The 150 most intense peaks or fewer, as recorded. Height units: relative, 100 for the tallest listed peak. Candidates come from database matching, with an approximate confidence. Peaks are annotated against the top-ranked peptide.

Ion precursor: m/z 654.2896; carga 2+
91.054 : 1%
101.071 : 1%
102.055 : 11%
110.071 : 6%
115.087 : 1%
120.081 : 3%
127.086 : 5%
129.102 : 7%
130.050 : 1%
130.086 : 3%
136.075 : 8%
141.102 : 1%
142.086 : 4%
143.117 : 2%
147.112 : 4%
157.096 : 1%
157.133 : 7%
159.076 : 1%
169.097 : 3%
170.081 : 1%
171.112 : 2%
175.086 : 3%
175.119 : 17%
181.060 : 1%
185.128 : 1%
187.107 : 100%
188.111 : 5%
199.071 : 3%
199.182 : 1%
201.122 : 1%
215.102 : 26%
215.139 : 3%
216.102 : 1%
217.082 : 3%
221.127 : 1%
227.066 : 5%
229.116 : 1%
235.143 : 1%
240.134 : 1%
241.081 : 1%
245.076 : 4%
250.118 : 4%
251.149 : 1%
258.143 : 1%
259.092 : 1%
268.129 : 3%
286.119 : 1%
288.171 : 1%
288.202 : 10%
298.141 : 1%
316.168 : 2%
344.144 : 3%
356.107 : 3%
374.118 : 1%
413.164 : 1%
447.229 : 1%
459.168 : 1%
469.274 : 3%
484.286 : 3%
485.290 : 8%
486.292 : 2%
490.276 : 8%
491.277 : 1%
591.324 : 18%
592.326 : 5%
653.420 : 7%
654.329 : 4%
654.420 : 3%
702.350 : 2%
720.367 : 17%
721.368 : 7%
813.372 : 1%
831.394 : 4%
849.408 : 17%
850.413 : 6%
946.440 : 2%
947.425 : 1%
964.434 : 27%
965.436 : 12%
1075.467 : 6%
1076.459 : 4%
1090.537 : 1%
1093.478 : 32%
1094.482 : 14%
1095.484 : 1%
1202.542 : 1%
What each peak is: 175.12 [y1], 288.20 [y2], 490.28 [y3], 591.32 [y4], 720.37 [y5], 849.41 [y6], 964.43 [y7], 1093.48 [y8], 215.10 [b2], 344.14 [b3], 459.17 [b4], 702.35 [y5-H2O], 831.39 [y6-H2O], 1075.47 [y8-H2O], 187.11 [a2], 201.12 [int. VE-CO], 217.08 [int. ED-CO], 227.07 [int. ED-H2O], 229.12 [int. VE], 241.08 [int. EE-H2O], 245.08 [int. ED], 259.09 [int. EE], 288.17 [int. W(+15.99)I-CO], 316.17 [int. W(+15.99)I], 356.11 [int. EDE-H2O], 374.12 [int. EDE], 102.06 [imm E], 188.11 [a2 M+1], 491.28 [y3 M+1], 592.33 [y4 M+1], 721.37 [y5 M+1], 850.41 [y6 M+1], 965.44 [y7 M+1], 1094.48 [y8 M+1], 1095.48 [y8 M+2]
Best candidate: DVEDEETW(+15.99)IR
Reliability: 0.90
PTMs: oxidation on W8; Monoisotopic mass: 1306.5677 Da; Bond coverage: 8 of 9; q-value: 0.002; Protein's organism: Mus musculus; Order not fixed by the main ion series: D1-V2

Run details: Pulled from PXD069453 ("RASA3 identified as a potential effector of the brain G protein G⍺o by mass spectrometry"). Species: Mus musculus. Experimental condition: material: whole brain lysate immunoprecipitate; treatment: anti-Gαo IP, GDP; dose: 100 µM nucleotide; extract: gel plug in-gel tryptic digest. Proteins were proteolysed with trypsin. Spectrometer: Q Exactive Plus.